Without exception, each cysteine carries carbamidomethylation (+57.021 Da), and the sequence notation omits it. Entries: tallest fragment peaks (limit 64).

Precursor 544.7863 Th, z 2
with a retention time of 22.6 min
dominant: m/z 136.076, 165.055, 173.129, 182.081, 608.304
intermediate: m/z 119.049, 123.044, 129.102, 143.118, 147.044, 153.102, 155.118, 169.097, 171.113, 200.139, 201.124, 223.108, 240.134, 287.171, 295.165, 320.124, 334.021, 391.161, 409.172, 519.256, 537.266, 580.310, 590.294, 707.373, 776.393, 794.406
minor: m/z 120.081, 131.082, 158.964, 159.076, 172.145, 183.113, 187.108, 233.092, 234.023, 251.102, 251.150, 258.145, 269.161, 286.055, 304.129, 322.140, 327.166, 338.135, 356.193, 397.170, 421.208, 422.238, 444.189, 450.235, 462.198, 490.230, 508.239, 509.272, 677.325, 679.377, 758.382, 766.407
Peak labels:
y1 +Y 182.08
y2 +L 295.17
b2 +KA 200.14
b3 +S 287.17
b4 +Y 450.24
b5 +S 537.27
b6 +A 608.30
b7 +V 707.37
b8 +S 794.41
b2-NH3 183.11
b3-H2O 269.16
b5-H2O 519.26
b6-H2O 590.29
b8-H2O 776.39
a2 172.15
a4 422.24
a5 509.27
a6 580.31
a7 679.38
a8 766.41
internal AS-CO 131.08
internal AV-CO 143.12
internal AS 159.08
internal VS-H2O 169.10
internal AV 171.11
internal SL-CO 173.13
internal VS 187.11
internal SL 201.12
internal SY-CO 223.11
internal SY-H2O 233.09
internal SAV-H2O 240.13
internal SY 251.10
internal SAV 258.15
internal ASY-H2O 304.13
internal SYS-H2O 320.12
internal ASY 322.14
internal SYS 338.14
internal ASYS 409.17
internal YSAV 421.21
immonium Y 136.08
Top candidate: KASYSAVSLY (prob. 99%)
Modifications: none; Elemental formula: C50H77N11O16; Theoretical neutral mass: 1087.5550 Da; Error: +2.8 ppm; Share of listed intensity explained: 67%; Cleavages seen: 8 of 9; From protein: Decorin (Dcn, P28654); Position in protein: 316-325; Protein's organism: Mus musculus; Cleavage: one end was not made by the enzyme; Order not shown by the fragments: K1-A2

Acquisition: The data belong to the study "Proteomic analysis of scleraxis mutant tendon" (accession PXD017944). This sample is of Mus musculus origin. Sample details: material: plantaris tendon; genotype: wild type; treatment: mechanical overload; time: 7 days overload; extract: 4 M guanidine-HCl soluble fraction. Digestion: trypsin. Measured on Q Exactive.